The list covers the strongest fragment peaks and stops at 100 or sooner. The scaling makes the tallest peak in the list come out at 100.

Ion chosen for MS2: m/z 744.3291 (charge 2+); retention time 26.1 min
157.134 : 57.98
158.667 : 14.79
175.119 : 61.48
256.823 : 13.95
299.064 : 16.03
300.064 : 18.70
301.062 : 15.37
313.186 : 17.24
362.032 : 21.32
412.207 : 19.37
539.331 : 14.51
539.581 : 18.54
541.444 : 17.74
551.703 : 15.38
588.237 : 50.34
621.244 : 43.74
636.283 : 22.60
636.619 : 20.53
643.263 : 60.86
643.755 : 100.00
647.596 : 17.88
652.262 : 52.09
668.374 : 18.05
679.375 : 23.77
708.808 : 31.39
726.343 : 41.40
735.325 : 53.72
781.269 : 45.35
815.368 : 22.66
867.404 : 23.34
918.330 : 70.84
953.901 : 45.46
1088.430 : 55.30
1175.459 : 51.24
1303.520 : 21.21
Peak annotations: a2 = 157.134 | y1 = 175.119 | b3 = 313.186 | y11 2+ = 588.237 | y6 = 621.244 | y12-H2O 2+ = 643.263 | y12-NH3 2+ = 643.755 | y12 2+ = 652.262 | y13 2+ = 708.808 | precursor-H2O 2+ = 735.325 | y7 = 781.269 | b8 = 867.404 | y8 = 918.330 | y10 = 1088.430 | y11 = 1175.459 | y12 = 1303.520
Putative IDs:
- AIQSGLHC(cam)GGC(cam)GDR, 0.99
Modifications: carbamidomethylation on C8 and carbamidomethylation on C11; Calculated monoisotopic mass: 1486.6405 Da; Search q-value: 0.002; From protein: Gta-1 (WBGene00108716, A0A2A6BWS0); Residues: 423-436; Measured neutral mass: 1486.644 Da

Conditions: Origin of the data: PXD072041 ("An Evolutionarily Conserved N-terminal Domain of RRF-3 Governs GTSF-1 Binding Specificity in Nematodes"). The study covers Caenorhabditis briggsae and Pristionchus pacificus. Recorded for this sample: material: whole animals (gravid adults); genotype: wild type; treatment: IgG control (rabbit IgG); time: adult; extract: immunoprecipitation. Cleaved with trypsin. Instrument and fragmentation method: Q Exactive Plus, HCD.